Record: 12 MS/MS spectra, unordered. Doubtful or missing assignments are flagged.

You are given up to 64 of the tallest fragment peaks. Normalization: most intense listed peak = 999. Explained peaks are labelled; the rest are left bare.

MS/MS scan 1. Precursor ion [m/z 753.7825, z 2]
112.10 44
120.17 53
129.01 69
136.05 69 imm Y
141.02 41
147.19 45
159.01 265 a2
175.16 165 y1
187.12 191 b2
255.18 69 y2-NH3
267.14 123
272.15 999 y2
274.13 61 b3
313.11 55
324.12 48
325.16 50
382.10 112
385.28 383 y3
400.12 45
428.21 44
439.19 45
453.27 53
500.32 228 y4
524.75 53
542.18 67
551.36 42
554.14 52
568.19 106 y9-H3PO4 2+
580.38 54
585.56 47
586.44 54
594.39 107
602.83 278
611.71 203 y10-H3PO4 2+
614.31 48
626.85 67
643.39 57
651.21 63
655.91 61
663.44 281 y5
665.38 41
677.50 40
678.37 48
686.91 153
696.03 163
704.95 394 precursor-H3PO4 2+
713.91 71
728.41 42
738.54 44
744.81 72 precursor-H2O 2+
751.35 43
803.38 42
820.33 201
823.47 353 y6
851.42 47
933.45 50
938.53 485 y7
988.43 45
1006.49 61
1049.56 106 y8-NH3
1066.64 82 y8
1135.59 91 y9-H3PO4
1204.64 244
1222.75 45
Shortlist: {"DASS[+79.9663]QDC[+57.0215]YDIPR": 0.95}
Modifications: phosphorylation on S4 and carbamidomethylation on C7
Elemental formula: C57H88N17O27PS
Calculated monoisotopic mass: 1505.5494 Da

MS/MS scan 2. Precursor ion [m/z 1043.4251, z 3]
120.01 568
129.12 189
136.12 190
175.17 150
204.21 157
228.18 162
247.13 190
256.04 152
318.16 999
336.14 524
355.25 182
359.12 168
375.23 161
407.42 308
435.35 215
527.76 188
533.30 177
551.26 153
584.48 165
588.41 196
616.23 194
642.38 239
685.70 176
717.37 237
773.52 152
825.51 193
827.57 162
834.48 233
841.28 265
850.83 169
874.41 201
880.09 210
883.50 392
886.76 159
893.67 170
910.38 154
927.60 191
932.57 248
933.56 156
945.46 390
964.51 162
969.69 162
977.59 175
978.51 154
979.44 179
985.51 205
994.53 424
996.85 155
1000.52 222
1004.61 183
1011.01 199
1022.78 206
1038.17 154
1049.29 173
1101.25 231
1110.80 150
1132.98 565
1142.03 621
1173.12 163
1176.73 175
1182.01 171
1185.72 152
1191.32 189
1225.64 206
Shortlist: no reliable match

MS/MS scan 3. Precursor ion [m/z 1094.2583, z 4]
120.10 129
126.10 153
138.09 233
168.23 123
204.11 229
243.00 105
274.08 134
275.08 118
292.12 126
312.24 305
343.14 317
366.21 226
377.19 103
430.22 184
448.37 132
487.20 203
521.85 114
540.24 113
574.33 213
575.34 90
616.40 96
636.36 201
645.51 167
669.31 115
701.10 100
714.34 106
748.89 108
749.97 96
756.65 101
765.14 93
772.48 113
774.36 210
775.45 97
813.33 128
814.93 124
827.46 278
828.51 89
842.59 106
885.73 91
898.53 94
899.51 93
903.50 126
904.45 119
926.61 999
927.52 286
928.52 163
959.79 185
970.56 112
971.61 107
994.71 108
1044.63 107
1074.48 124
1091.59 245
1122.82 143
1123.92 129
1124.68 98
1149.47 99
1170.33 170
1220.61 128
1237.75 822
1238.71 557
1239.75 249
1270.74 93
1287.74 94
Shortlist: unidentified

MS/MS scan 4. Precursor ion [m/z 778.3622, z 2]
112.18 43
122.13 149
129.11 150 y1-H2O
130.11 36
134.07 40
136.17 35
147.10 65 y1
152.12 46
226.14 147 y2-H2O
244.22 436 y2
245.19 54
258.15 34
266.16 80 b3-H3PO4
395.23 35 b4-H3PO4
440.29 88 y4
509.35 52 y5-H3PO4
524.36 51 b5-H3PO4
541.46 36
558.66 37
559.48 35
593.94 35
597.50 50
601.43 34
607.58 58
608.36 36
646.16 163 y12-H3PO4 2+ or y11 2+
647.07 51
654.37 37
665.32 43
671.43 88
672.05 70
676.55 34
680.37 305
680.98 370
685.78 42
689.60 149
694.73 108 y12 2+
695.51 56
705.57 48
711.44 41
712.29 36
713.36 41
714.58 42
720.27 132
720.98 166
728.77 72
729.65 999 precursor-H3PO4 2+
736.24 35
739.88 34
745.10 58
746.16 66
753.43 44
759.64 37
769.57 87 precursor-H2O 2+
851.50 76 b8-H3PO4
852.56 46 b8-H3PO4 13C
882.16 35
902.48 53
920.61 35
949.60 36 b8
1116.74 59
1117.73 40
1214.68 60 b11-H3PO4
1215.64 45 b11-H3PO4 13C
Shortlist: {"S[+79.9663]PVEEKAKS[+79.9663]PVPK": 0.99}
Modifications: phosphorylation on S1 and phosphorylation on S9
Elemental formula: C62H108N16O26P2
Calculated monoisotopic mass: 1554.7096 Da

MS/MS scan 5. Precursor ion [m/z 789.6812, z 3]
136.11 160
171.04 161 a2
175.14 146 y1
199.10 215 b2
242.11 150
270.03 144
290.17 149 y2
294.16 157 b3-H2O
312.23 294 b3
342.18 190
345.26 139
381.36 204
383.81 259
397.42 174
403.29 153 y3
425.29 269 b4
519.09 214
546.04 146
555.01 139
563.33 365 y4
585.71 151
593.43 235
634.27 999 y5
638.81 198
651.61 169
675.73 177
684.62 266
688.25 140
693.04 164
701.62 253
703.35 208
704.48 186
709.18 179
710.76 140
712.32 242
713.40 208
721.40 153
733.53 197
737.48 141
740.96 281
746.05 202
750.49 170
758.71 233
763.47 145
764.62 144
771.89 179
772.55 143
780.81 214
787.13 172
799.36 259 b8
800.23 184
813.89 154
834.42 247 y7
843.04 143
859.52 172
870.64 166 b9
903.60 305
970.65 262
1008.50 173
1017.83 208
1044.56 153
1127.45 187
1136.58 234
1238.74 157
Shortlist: {"TPLLSSLSATS[+79.9663]NNS[+79.9663]TVAC[+57.0215]IDR": 0.30, "TPLLSSLSAT[+79.9663]SNNS[+79.9663]TVAC[+57.0215]IDR": 0.15, "TPLLSSLS[+79.9663]ATSNNS[+79.9663]TVAC[+57.0215]IDR": 0.15, "TPLLSS[+79.9663]LSATSNNS[+79.9663]TVAC[+57.0215]IDR": 0.10}
The fragments leave the site open.

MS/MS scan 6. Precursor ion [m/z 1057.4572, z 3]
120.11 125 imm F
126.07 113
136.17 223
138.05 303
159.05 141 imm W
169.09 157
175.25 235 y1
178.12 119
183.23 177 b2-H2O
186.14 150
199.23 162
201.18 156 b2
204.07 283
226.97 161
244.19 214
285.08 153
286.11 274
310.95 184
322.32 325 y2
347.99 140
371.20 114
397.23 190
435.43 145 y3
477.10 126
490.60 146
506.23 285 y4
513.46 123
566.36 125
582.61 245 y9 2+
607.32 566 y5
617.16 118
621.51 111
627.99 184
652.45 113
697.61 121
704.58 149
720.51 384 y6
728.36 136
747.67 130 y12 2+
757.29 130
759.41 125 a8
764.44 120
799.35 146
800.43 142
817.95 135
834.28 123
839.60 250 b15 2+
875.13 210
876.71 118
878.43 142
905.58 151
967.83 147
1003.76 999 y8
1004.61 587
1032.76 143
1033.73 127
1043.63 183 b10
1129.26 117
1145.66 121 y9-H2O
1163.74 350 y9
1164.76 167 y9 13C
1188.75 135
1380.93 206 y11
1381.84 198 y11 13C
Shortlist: {"LSSTS[+79.9663]SSGQQDFENELGC[+57.0215]C[+57.0215]PWLTAIFR": 0.20, "LSSTSS[+79.9663]SGQQDFENELGC[+57.0215]C[+57.0215]PWLTAIFR": 0.20, "LSS[+79.9663]TSSSGQQDFENELGC[+57.0215]C[+57.0215]PWLTAIFR": 0.15, "LSSTSSS[+79.9663]GQQDFENELGC[+57.0215]C[+57.0215]PWLTAIFR": 0.15}
The fragments leave the site open.

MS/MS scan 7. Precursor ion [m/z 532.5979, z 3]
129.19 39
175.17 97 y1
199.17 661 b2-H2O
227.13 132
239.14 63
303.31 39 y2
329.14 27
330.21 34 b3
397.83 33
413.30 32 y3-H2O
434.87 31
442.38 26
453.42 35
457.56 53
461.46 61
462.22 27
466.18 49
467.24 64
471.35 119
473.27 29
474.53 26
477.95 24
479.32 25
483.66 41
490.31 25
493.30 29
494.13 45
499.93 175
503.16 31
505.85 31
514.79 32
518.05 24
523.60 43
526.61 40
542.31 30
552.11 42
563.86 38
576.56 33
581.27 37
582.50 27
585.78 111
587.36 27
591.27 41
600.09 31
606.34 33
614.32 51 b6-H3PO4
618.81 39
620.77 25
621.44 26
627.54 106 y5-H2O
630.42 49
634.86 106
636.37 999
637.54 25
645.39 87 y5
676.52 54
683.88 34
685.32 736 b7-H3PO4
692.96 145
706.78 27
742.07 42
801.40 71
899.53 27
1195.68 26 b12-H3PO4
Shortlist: {"DTIS[+79.9663]TNAAPLTKQR": 0.65, "DT[+79.9663]ISTNAAPLTKQR": 0.20, "DTIST[+79.9663]NAAPLTKQR": 0.10}
The fragments leave the site open.

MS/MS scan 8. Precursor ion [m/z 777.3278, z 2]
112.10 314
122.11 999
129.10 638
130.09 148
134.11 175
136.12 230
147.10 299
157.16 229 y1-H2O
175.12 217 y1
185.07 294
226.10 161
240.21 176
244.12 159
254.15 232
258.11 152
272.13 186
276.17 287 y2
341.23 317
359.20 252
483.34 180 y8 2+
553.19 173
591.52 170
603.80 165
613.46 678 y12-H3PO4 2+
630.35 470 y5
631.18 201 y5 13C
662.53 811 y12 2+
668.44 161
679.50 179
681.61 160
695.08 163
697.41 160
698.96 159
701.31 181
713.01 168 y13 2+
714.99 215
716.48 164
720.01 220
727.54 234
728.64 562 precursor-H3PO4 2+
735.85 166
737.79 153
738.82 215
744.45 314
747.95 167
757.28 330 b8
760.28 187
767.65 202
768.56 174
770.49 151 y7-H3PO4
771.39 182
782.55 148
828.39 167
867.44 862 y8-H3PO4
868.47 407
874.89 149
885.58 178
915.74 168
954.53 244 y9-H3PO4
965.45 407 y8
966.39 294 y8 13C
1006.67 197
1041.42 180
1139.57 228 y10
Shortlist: {"ETPSSSPAS[+79.9663]PQETR": 0.99}
Modifications: phosphorylation on S9
Elemental formula: C59H97N18O29P
Calculated monoisotopic mass: 1552.6406 Da

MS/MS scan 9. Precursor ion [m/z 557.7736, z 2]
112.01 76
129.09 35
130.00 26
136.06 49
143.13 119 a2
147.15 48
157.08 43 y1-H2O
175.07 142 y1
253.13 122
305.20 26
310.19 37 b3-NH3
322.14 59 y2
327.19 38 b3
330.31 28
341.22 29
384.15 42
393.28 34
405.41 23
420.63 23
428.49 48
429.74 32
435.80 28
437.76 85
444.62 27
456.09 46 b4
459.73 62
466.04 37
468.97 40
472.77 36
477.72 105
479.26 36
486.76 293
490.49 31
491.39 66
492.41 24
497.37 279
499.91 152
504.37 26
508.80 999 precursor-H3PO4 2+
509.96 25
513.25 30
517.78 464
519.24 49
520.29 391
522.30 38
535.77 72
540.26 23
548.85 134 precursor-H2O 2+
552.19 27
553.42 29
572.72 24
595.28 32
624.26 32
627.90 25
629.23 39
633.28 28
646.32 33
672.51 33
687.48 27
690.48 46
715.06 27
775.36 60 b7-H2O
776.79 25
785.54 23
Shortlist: {"VARES[+79.9663]GLFR": 0.99}
Modifications: phosphorylation on S5
Elemental formula: C45H76N15O16P
Calculated monoisotopic mass: 1113.5332 Da

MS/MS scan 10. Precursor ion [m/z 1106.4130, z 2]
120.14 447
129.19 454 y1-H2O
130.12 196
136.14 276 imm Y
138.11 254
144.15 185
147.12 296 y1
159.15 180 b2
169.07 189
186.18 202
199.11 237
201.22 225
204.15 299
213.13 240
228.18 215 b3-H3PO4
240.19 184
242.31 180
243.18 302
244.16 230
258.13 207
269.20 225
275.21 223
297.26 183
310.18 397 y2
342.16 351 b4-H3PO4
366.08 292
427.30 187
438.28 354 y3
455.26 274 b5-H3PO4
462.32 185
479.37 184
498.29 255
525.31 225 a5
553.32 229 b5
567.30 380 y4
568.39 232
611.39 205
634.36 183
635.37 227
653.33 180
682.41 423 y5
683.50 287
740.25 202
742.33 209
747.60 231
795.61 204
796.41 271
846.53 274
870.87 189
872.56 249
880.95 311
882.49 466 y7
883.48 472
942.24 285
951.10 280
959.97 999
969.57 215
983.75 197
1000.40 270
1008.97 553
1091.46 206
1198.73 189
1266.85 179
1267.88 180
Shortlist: {"TGS[+79.9663]NIS[+79.9663]GASS[+79.9663]DISLDEQYK": 0.45, "TGS[+79.9663]NIS[+79.9663]GAS[+79.9663]SDISLDEQYK": 0.30, "TGS[+79.9663]NISGAS[+79.9663]S[+79.9663]DISLDEQYK": 0.10}
The fragments leave the site open.

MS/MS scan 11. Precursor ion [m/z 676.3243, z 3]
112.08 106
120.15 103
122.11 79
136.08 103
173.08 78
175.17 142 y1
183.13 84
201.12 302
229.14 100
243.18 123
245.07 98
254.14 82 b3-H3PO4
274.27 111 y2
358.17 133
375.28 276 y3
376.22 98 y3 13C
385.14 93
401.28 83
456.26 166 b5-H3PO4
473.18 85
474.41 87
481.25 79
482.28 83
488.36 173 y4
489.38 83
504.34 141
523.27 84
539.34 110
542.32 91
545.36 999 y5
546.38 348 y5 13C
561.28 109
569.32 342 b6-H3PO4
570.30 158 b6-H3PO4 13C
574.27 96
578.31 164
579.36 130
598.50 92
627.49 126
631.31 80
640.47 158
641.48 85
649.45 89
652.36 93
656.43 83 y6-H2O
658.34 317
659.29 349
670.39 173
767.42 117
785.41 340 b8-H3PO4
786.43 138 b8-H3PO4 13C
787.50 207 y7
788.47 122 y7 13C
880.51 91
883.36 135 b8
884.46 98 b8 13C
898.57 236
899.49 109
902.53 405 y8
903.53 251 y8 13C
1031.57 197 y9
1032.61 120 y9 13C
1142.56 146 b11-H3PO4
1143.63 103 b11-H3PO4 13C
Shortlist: {"AS[+79.9663]LSDLTDLEDIEGLTVR": 0.50, "ASLS[+79.9663]DLTDLEDIEGLTVR": 0.35, "ASLSDLT[+79.9663]DLEDIEGLTVR": 0.15}
The fragments leave the site open.

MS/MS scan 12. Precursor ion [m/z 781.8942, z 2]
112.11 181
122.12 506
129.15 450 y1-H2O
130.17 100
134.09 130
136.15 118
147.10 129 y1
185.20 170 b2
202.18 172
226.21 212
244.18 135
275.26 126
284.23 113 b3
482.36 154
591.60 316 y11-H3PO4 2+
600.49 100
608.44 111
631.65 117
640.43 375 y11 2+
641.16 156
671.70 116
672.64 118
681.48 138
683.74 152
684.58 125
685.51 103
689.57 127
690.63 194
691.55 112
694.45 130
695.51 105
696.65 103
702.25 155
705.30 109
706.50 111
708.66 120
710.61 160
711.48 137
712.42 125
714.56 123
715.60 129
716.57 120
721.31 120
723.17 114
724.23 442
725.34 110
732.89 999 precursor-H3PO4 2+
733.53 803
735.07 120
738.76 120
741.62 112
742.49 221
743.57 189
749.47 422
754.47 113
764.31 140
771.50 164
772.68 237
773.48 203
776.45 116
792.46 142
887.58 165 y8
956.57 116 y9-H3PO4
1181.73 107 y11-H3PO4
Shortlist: {"SPVPKS[+79.9663]PVEEAKSK": 0.98}
Modifications: phosphorylation on S6
Elemental formula: C65H112N17O25P
Calculated monoisotopic mass: 1561.7753 Da

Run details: Organism(s): Homo sapiens. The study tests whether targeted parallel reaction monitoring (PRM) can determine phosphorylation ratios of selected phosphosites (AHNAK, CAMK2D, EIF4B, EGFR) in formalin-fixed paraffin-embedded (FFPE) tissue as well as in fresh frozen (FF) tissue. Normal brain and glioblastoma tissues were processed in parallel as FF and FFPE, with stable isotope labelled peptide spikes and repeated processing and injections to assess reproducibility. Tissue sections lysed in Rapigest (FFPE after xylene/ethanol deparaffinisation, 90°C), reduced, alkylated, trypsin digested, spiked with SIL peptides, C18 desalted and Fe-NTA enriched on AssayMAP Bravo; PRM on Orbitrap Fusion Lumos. The spectra were recorded on Orbitrap Fusion Lumos. Fragment tolerance: 0.5 m/z.